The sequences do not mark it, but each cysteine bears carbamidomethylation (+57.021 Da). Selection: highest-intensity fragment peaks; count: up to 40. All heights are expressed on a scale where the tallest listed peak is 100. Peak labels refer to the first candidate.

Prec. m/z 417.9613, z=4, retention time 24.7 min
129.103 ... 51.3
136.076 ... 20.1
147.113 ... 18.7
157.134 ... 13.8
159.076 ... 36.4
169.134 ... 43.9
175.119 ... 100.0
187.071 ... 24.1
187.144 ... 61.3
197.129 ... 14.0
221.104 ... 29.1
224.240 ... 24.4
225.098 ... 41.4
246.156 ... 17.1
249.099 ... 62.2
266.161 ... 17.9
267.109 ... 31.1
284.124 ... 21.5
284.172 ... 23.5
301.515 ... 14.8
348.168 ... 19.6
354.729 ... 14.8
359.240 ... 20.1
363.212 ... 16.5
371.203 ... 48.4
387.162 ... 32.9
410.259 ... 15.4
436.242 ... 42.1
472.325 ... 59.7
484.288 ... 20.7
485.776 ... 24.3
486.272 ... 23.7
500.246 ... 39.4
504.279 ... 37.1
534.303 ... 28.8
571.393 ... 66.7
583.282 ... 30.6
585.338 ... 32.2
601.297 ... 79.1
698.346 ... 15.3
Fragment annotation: 601.297 b5; 187.144 a2; 129.103 y1-18; 371.203 y3; 500.246 int LRDD; 387.162 int RDD; 585.338 y5; 583.282 b5-18; 486.272 b4; 284.172 y2; 284.124 int DPA; 484.288 y4; 147.113 y1; 266.161 y2-18; 698.346 b6; 197.129 b2-18
Shortlist:
- TLRDDPADAETLSHK	0.99
Modified residues: none
Chemical formula: C69H113N21O27
Error: +2.8 ppm
Share of listed intensity explained: 40%
Backbone bonds with an ion: 8 of 14
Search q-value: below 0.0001
From protein: Proline--tRNA ligase (proS, A0ABY6IFW4)
Taxon: Streptomyces peucetius
Precursor neutral mass: 1667.816 Da
Residues the ladder does not order: T1-D4, A7-E10

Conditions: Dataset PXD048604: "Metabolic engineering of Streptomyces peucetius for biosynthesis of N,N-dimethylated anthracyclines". Origin (species): Streptomyces peucetius subsp. caesius. Cleaved with trypsin. Fragment spectra were generated by HCD and measured on Q Exactive HF.